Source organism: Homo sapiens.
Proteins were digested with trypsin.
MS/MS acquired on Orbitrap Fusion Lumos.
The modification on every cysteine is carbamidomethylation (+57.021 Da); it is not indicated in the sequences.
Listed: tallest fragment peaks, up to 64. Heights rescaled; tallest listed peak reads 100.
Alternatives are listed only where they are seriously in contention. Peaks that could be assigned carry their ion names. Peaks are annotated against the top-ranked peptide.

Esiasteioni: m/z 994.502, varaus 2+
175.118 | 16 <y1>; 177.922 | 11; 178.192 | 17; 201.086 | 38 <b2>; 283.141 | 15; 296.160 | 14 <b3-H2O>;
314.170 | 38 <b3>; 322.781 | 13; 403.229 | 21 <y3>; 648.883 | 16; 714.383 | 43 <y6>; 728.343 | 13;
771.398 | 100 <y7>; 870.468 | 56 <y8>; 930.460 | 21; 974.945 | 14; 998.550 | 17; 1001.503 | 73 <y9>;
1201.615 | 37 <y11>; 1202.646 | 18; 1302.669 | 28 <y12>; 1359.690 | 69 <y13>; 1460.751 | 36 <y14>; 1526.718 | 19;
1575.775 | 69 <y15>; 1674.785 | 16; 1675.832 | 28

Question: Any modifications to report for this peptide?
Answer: No, none.

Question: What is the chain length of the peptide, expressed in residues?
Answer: The peptide is 19 residues long.

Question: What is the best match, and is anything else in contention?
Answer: EAIVDTGTSLMVGPVDEVR
Match confidence: secure, 99%
Other contenders: nothing close